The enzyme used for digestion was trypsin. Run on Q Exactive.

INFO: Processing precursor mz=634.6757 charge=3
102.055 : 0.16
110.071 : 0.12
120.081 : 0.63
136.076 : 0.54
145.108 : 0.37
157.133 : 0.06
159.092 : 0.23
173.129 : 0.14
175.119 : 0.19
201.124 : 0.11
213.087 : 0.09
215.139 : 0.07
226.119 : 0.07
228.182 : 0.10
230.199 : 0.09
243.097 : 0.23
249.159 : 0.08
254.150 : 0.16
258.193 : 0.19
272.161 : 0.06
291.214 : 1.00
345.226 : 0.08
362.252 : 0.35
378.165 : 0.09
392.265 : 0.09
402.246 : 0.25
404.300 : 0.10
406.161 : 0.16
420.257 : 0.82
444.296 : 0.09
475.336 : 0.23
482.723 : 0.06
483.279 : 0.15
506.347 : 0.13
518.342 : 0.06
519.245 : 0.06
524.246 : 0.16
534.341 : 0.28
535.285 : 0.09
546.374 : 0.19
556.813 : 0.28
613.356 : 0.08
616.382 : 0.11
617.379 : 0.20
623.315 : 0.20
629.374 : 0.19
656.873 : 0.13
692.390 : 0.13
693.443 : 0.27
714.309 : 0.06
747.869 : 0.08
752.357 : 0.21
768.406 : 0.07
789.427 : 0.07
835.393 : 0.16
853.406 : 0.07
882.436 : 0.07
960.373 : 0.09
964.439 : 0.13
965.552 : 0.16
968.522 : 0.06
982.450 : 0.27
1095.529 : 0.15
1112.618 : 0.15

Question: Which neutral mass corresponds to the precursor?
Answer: The calculation (m/z − 1.00728) × 3 returns 1901.005 Da.

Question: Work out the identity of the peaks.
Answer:
- 291.214: y1 +K[iTRAQ4plex]
- 965.552: y6
- 483.279: y6(2+)
- 1112.618: y7 +F
- 556.813: y7(2+)
- 613.356: y8(2+) +I
- 656.873: y9(2+) +S
- 692.390: y10(2+) +A
- 243.097: b2 +[Acetyl]-AE
- 406.161: b3 +Y
- 519.245: b4 +L
- 1095.529: b10
- 378.165: a3
- 254.150: internal-LAS-18
- 272.161: internal-LAS
- 102.055: imm E
- 120.081: imm F
- 136.076: imm Y
- 145.108: intact tag

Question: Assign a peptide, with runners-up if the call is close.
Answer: [Acetyl]-AEYLASIFGTEK[iTRAQ4plex]DK[iTRAQ4plex] (0.98)

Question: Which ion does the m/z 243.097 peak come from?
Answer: The peak at m/z 243.097 is assigned to b2, which represents the first 2 residues (AE), charge 1+.